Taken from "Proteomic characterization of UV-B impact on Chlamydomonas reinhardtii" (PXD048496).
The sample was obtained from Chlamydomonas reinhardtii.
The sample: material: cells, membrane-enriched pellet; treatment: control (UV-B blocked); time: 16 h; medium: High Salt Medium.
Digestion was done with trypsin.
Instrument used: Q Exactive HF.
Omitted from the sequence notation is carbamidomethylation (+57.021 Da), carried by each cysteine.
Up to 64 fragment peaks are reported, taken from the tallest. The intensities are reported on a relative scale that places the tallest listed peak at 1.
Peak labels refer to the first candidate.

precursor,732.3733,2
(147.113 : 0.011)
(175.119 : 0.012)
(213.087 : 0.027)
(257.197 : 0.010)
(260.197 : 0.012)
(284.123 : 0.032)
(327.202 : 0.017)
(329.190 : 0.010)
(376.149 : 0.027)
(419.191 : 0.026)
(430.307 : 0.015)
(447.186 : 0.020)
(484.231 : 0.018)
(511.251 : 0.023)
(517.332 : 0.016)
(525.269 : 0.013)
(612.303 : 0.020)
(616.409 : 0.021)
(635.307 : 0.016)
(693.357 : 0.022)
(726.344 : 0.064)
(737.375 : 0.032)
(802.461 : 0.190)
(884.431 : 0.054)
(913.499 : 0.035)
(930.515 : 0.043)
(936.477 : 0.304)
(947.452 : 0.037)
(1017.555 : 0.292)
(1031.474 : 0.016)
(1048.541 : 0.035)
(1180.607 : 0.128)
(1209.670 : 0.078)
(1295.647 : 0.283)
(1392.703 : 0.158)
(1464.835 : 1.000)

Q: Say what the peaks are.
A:
* 147.113 = y1
* 260.197 = y2
* 430.307 = y4
* 517.332 = y5
* 616.409 = y6
* 802.461 = y8
* 930.515 = y9
* 1017.555 = y10
* 1180.607 = y11
* 1295.647 = y12
* 1392.703 = y13
* 284.123 = b3
* 447.186 = b4
* 913.499 = y9-NH3
* 419.191 = a4
* 213.087 = int PD
* 376.149 = int PDY

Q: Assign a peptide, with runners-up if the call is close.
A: APDYSQGEVSGLLK (0.99)